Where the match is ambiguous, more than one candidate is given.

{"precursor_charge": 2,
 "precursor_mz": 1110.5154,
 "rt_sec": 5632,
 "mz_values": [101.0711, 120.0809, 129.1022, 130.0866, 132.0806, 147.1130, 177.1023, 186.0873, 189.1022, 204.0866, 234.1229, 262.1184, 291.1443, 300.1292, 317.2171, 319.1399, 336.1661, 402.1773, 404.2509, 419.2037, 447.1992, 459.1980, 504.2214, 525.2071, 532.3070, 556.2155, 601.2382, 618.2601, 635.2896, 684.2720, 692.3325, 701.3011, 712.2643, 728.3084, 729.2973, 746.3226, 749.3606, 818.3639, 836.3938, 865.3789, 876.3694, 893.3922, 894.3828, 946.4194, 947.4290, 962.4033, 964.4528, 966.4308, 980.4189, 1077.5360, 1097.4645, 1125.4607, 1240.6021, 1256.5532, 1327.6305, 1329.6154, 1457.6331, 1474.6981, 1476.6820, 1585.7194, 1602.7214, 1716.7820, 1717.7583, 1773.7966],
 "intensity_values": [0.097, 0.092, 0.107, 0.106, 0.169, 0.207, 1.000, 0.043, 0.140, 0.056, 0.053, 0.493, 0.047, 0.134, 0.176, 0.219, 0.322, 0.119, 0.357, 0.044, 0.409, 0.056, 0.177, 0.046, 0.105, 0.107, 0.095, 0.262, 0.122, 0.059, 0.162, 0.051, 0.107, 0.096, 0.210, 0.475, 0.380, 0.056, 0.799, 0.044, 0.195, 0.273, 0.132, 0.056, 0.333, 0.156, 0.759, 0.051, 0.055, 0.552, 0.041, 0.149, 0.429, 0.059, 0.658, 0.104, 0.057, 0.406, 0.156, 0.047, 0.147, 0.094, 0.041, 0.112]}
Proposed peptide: (+57.02)-FGGQGNQFSYIQSGC(+57.02)QSGIK
P(correct): 0.40
Neutral mass: 2219.016 Da
Peak identities: 101.0711 immonium Q | 120.0809 immonium F | 129.1022 y1-H2O | 130.0866 y1-NH3 | 147.1130 y1 | 177.1023 a1 | 186.0873 internal-GQ | 234.1229 a2 | 262.1184 b2 | 291.1443 a3 | 300.1292 internal-QGN | 317.2171 y3 | 319.1399 b3 | 404.2509 y4 | 419.2037 a4 | 447.1992 b4 | 504.2214 b5 | 532.3070 y5 | 601.2382 b6-NH3 | 618.2601 b6 | 692.3325 y6 | 728.3084 b7-H2O | 729.2973 b7-NH3 | 746.3226 b7 | 749.3606 y7 | 836.3938 y8 | 876.3694 b8-NH3 | 893.3922 b8 | 947.4290 y9-NH3 | 962.4033 b9-H2O | 964.4528 y9 | 980.4189 b9 | 1077.5360 y10 | 1125.4607 b10-H2O | 1240.6021 y11 | 1256.5532 b11 | 1327.6305 y12 | 1474.6981 y13 | 1585.7194 y14-NH3 | 1716.7820 y15

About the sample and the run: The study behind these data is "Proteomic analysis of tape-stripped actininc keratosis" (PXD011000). This one is from Homo sapiens. Tape-stripped stratum corneum; RapiGest extraction with sonication and heating, TCEP reduction, iodoacetamide alkylation, trypsin digestion, Oasis HLB desalting; label-free LC-MS/MS on Q Exactive. Experimental condition: material: skin stratum corneum (tape strip); clinical group: normal skin. Proteins were proteolysed with trypsin. Acquisition: HCD on Q Exactive.